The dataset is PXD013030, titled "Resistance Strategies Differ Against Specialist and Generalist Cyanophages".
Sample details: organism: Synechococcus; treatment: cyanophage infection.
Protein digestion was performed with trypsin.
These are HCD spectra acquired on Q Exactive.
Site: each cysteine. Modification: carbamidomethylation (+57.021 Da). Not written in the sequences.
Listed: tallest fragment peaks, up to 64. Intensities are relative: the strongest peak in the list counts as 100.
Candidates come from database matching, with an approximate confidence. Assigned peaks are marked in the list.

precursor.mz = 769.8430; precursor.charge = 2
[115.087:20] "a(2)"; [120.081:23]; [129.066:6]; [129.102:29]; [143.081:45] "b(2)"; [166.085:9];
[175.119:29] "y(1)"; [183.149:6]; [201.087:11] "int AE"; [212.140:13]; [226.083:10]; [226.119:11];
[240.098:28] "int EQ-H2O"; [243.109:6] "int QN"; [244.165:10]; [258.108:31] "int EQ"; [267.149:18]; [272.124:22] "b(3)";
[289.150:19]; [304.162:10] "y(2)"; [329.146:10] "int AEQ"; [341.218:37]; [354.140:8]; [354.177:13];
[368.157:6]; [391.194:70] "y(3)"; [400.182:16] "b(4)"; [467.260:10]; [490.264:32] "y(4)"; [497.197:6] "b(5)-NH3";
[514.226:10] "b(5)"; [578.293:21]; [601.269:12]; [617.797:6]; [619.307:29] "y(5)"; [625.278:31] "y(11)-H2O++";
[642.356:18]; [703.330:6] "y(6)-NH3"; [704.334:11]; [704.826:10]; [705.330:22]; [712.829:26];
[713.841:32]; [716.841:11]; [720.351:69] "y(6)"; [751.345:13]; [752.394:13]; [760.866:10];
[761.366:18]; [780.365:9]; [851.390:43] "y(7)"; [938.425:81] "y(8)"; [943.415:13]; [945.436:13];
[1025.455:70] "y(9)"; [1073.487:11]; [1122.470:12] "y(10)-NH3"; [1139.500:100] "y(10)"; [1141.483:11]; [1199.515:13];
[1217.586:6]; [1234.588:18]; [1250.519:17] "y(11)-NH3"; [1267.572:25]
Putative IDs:
#1 AAEQNSSMTEVSER - near certain, 99%
Modifications: none; Theoretical neutral mass: 1537.6678 Da; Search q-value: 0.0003; Order not shown by the fragments: none